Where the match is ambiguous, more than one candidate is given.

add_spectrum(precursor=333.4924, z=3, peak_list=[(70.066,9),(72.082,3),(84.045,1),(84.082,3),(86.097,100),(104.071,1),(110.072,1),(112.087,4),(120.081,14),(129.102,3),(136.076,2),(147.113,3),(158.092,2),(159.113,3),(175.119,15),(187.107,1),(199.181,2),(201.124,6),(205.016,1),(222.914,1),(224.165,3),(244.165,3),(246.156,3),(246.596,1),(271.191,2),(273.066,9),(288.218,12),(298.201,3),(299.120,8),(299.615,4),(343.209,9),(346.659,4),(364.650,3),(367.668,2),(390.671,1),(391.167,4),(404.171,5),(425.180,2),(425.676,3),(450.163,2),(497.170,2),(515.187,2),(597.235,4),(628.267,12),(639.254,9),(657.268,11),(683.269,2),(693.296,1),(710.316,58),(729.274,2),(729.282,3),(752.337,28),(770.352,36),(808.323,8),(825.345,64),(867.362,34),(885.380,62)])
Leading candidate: IDIFEPAR and a calcium ion in place of two protons (+37.947 Da), position not fixed by the fragments
Est. probability: 90%
Other candidates: none in contention
Annotated peaks:
m/z 175.119: y1
m/z 246.156: y2
m/z 343.209: y3
m/z 657.268: y5
m/z 770.352: y6
m/z 885.380: y7
m/z 158.092: y1-NH3
m/z 246.596: y4-H2O^2
m/z 639.254: y5-H2O
m/z 752.337: y6-H2O
m/z 867.362: y7-H2O
m/z 201.124: a2
m/z 70.066: Imm-P
m/z 86.097: Imm-L/I
m/z 112.087: Imm-R-NH3
m/z 120.081: Imm-F

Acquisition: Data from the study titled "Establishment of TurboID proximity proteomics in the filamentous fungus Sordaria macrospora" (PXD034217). Sample: Sordaria macrospora. Sample details: material: mycelium; medium: Sordaria Westergaard's medium with 50 nM biotin and 40 mg/L arginine; time: 4 days growth; treatment: biotin boost 10 µM, 30 min; extract: biotin affinity purification (Strep-Tactin). For digestion, trypsin was used. For these measurements the instrument was Q Exactive HF. Fragment peaks have been charge-reduced to 1+ wherever their charge could be determined.